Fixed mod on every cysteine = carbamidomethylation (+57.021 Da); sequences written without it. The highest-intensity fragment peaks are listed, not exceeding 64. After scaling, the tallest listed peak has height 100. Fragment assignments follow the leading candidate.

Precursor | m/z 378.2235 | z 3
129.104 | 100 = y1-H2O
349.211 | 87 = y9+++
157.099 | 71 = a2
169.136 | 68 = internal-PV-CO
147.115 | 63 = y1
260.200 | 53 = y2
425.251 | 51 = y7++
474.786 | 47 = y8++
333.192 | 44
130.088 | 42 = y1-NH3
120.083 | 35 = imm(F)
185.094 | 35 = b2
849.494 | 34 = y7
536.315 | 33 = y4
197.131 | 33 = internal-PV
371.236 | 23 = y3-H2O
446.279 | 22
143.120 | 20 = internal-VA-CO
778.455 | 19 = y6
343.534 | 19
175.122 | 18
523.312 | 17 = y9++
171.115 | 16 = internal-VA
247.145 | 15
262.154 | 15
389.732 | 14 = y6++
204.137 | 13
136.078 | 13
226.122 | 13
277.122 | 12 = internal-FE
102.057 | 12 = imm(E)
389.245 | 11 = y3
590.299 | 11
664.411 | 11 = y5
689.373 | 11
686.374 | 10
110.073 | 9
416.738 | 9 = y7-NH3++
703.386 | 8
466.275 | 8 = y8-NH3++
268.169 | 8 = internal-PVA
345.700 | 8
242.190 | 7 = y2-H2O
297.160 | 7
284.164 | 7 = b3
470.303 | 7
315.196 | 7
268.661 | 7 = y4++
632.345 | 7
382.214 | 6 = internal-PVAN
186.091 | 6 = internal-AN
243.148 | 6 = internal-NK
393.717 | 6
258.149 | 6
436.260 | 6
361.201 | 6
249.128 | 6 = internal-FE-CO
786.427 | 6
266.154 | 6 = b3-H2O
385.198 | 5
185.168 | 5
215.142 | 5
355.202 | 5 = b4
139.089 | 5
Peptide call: SPVANKFEIK, probability 0.99
Molecular formula: C52H85N13O15
Calculated mass: 1131.6288 Da
Matched intensity: 76%
Backbone bonds with an ion: 9 of 9
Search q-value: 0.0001
Measured neutral mass: 1131.649 Da

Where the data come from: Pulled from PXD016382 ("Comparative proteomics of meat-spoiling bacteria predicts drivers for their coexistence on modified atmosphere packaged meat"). Recorded for this sample: material: bacterial cells; medium: meat simulation medium; time: exponential growth phase. Protease used: trypsin. Measured on Q Exactive HF-X (HCD).